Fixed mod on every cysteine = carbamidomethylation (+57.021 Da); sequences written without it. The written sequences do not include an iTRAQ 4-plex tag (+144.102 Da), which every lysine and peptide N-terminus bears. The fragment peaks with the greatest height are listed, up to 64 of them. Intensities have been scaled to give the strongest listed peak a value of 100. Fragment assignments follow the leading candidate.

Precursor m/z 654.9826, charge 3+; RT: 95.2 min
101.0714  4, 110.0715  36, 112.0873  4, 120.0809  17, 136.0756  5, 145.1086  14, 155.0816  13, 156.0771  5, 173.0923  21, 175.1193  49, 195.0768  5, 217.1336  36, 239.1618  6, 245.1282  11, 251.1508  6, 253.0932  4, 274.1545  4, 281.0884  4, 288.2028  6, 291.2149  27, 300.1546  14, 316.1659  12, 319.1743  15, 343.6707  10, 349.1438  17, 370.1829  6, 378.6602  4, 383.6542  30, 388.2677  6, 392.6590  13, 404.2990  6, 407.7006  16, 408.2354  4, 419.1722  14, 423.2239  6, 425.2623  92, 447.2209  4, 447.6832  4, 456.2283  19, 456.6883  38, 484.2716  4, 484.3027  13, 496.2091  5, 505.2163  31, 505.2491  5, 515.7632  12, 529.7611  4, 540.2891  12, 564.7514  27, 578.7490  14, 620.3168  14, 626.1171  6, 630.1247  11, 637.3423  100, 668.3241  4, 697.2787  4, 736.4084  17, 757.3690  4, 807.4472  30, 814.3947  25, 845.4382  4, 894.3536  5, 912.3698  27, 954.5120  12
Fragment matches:
  175.12 y1 +R
  288.20 y2 +L
  425.26 y3 +H
  540.29 y4 +D
  637.34 y5 +P
  319.17 y5^2
  736.41 y6 +V
  807.45 y7 +A
  954.51 y8 +F
  697.28 b4
  349.14 b4^2
  392.66 b5^2 +S
  912.37 b7 +AG
  456.69 b7^2
  505.22 b8^2 +P
  578.75 b9^2 +F
  408.24 y3-NH3
  620.32 y5-NH3
  484.27 b3-H3PO4
  300.15 b4-H3PO4^2
  343.67 b5-H3PO4^2
  383.65 b5-H2O^2
  757.37 b6-H3PO4
  419.17 b6-H2O^2
  814.39 b7-H3PO4
  894.35 b7-H2O
  407.70 b7-H3PO4^2
  447.68 b7-H2O^2
  456.23 b8-H3PO4^2
  496.21 b8-H2O^2
  529.76 b9-H3PO4^2
  155.08 internal GP
  217.13 internal PF-CO
  245.13 internal PF
  251.15 internal HL
  253.09 internal DH
  316.17 internal PFA
  110.07 imm H
  112.09 imm R-NH3
  120.08 imm F
  145.11 cleaved tag
Plausible peptides: {"RNS[Phospho]DSAGPFAVPDHLR": "99%"}
Formula: C78[13C]3H128N26[15N]O28P | Calculated monoisotopic mass: 1961.9231 Da | Error: +1.5 ppm | Backbone bonds with an ion: 11 of 15 | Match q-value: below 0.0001 | Species: Mus musculus

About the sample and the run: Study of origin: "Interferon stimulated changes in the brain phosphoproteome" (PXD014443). Species of origin: Mus musculus. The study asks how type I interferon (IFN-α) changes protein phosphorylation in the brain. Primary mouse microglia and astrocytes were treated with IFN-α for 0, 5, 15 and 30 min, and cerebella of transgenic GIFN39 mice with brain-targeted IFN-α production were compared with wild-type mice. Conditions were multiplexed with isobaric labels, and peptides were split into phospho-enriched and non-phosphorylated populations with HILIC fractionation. The sample: material: primary astrocytes; extract: singly phosphorylated peptides; fraction: 2. Peptides were produced with trypsin as the protease. The instrument was Q Exactive.